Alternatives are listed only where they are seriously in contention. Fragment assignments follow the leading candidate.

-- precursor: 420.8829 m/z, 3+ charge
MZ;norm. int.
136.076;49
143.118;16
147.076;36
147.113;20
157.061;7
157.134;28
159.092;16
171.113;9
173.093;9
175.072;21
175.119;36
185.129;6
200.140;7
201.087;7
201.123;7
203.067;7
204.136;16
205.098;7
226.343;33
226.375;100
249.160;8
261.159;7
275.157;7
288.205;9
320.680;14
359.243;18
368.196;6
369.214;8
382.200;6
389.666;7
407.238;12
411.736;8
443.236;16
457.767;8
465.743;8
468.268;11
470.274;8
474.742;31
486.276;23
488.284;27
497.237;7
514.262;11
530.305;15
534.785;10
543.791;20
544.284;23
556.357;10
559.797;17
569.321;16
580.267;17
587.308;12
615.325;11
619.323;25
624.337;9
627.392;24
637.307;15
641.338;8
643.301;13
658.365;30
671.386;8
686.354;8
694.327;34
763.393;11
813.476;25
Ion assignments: a2 (147.076); y1 (147.113); b2-18 (157.061); W immonium (159.092); b2 (175.072); y2 (204.136); y7^2+ (407.238); y8^2+ (457.767); y9^2+ (486.276); y10-18^2+ (534.785); y10^2+ (543.791); y5 (556.357); y11^2+ (587.308); y6 (627.392); y7 (813.476)
Matches:
- SSDGTWARPVGK, 0.99
Modified residues: none | Chemical formula: C54H85N17O18 | Monoisotopic mass: 1259.6258 Da | Protein: Phosphatidylinositol 4-phosphate 3-kinase C2 domain-containing subunit beta (PIK3C2B, O00750) | Measured neutral mass: 1259.627 Da | Order not fixed by the main ion series: R8-V10

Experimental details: The sample analysed here came from Homo sapiens. Conditions of this sample: strain: MCF7; material: cells; extract: pan-14-3-3 immunoprecipitation. Protein digestion was performed with trypsin. Data were collected with HCD fragmentation on Orbitrap Exploris 480.